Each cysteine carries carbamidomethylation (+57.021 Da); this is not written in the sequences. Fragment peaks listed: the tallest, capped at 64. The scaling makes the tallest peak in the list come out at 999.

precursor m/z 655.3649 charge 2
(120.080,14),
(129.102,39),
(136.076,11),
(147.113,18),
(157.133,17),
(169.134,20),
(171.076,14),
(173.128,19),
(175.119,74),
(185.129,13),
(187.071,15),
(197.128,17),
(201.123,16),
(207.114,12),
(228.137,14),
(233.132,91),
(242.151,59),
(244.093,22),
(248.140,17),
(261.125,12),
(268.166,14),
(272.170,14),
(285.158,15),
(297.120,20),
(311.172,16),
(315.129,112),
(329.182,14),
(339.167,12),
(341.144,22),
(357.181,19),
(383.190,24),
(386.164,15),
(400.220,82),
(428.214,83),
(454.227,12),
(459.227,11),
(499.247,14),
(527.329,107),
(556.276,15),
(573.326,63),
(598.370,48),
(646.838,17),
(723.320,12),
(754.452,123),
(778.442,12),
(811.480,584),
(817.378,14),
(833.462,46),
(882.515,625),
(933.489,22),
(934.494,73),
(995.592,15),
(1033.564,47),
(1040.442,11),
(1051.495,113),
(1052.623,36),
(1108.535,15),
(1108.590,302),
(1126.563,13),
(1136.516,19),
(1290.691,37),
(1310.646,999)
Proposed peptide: ADAGLAGVGAPAALR (confident, 99%)
Modifications: none | Cleavages seen: 9 of 14 | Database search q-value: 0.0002 | Source protein: Transmembrane protein 131 (LOC113503111, A0A7E5WIX3) | Location: 812-826 | Observed mass: 1308.715 Da | Order not fixed by the main ion series: A1-D2, V8-G9, P11-L14
Assigned peaks: 175.119 -> y1; 527.329 -> y5; 598.370 -> y6; 754.452 -> y8; 811.480 -> y9; 882.515 -> y10; 995.592 -> y11; 1052.623 -> y12; 187.071 -> b2; 315.129 -> b4; 428.214 -> b5; 499.247 -> b6; 556.276 -> b7; 297.120 -> b4-18; 933.489 -> b12-18; 400.220 -> a5; 157.133 -> int(LA-28); 185.129 -> int(LA); 242.151 -> int(AGL); 244.093 -> int(DAG); 311.172 -> int(APAA)

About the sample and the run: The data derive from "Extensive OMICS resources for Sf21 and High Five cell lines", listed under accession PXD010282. Species listed for the study: Spodoptera frugiperda and Trichoplusia ni. Experimental condition: strain: High Five; material: cells; extract: tryptic peptides, high pH reversed-phase prefractionated; method: MaxQuant Andromeda peak list, HCD FTMS. The proteins were cleaved with trypsin. The software merged each recognised isotope cluster into one peak at charge 1.